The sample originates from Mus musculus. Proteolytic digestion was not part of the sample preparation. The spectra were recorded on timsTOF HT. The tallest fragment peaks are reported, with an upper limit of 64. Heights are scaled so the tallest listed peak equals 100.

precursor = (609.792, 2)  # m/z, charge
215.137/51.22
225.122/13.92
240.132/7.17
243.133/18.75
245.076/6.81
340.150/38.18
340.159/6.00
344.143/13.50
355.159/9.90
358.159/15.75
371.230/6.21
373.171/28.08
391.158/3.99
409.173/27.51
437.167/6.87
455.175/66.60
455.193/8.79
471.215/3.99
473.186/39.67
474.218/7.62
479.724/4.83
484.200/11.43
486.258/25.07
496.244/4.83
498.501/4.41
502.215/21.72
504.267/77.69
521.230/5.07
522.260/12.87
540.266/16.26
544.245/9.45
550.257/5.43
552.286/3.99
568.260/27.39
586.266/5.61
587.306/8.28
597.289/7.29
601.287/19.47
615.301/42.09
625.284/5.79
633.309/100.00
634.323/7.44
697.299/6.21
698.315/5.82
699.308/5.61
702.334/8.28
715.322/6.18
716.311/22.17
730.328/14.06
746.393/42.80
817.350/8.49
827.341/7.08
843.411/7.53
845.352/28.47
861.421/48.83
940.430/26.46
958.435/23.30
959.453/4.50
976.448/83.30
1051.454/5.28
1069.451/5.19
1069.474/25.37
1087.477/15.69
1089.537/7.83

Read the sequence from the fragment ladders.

The precursor at m/z 609.792 with charge 2+ has a neutral mass of 1217.569 Da.

y series, read from the C-terminus, beginning at water plus a proton (19.018):
y? 504.267: +485.249 = a stretch that the mass alone does not identify
y? 633.309: +129.042 = E
y? 746.393: +113.084 = L/I
y? 861.421: +115.028 = D
y? 976.448: +115.027 = D
y? 1089.537: +113.089 = L/I
Spacing between the final y ion and MH+: 129.04 = E

b series, reading in from the N-terminus, initial value a proton (1.007):
b2 243.133: +242.126 = possibly E + L/I, or K + N
b3 358.159: +115.026 = D
b4 473.186: +115.027 = D
b5 586.266: +113.080 = L/I
b6 715.322: +129.056 = E
b7 843.411: +128.089 = K
b8 958.435: +115.024 = D
b9 1087.477: +129.042 = E
Last b ion to MH+ minus water: 113.09 = L/I

The spectrum is assigned to ELDDLEKDEL, calculated mass 1217.566 Da. These steps cannot tell L from I.

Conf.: very high
Ion assignments: 215.137 is a2, 225.122 is b2-H2O, 243.133 is b2, 245.076 is int(DE), 340.150 is b3-H2O, 344.143 is int(LDD), 355.159 is int(EKD-H2O), 358.159 is b3, 371.230 is int(LEK), 373.171 is int(EKD), 455.175 is b4-H2O, 471.215 is b8-NH3^2, 473.186 is b4, 479.724 is b8^2, 486.258 is y4-H2O, 502.215 is int(EKDE), 504.267 is y4, 544.245 is b9^2, 568.260 is b5-H2O, 586.266 is b5, 601.287 is precursor-NH3^2, 615.301 is y5-H2O, 633.309 is y5, 697.299 is b6-H2O, 715.322 is b6, 746.393 is y6, 843.411 is b7, 861.421 is y7, 940.430 is b8-H2O, 958.435 is b8, 976.448 is y8, 1069.474 is b9-H2O, 1087.477 is b9, 1089.537 is y9